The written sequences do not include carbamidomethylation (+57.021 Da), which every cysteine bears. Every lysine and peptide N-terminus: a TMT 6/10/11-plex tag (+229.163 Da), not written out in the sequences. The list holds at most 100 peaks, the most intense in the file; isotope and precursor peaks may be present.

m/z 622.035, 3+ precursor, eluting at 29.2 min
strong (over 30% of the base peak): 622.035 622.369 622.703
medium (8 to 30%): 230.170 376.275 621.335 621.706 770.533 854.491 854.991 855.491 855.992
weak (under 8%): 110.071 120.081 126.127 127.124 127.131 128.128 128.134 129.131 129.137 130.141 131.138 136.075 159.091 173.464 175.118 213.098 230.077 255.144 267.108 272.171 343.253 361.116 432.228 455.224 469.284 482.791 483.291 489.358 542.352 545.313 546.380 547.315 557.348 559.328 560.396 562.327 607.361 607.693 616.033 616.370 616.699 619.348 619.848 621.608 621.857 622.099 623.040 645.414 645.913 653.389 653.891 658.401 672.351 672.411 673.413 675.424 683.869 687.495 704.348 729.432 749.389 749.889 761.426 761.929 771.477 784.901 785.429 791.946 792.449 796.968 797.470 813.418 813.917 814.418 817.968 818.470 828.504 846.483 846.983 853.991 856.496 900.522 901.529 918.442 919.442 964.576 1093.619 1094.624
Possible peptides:
  LTDLVESTFKPR | 0.99
Modified residues: only the fixed ones; Calculated monoisotopic mass: 1863.0871 Da; Explained intensity: 60%; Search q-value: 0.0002; Precursor neutral mass: 1863.083 Da
Matched peaks: 175.12 (y1), 272.17 (y2), 964.58 (y6), 482.79 (y6^2), 1093.62 (y7), 547.32 (y7^2), 653.39 (y9^2), 761.43 (y11^2), 343.25 (b1), 559.33 (b3), 672.41 (b4), 771.48 (b5), 900.52 (b6), 796.97 (b10^2), 255.14 (y2-NH3), 616.03 (precursor-H2O^3), 622.04 (precursor^3), 120.08 (imm F), 230.17 (whole tag), 126.13 (reporter ion), 127.12 (reporter ion), 127.13 (reporter ion), 128.13 (reporter ion), 128.13 (reporter ion), 129.13 (reporter ion), 129.14 (reporter ion), 130.14 (reporter ion), 131.14 (reporter ion), 483.29 (y6^2 iso1), 616.37 (precursor-H2O^3 iso1), 616.70 (precursor-H2O^3 iso2), 622.37 (precursor^3 iso1), 622.70 (precursor^3 iso2), 623.04 (precursor^3 iso3), 653.89 (y9^2 iso1), 673.41 (b4 iso1), 761.93 (y11^2 iso1), 797.47 (b10^2 iso1), 901.53 (b6 iso1), 1094.62 (y7 iso1)

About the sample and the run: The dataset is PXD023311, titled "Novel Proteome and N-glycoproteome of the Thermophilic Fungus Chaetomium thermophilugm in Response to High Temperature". Material from Thermochaetoides thermophila was analysed. The sample: strain: CGMCC 3.17990; material: mycelium; medium: CCM medium; time: 3 days growth; temperature: 30, 50 and 55 °C mixed in one TMT set; fraction: 3. The digesting enzyme was trypsin. MS/MS on Q Exactive Plus, fragmentation by HCD.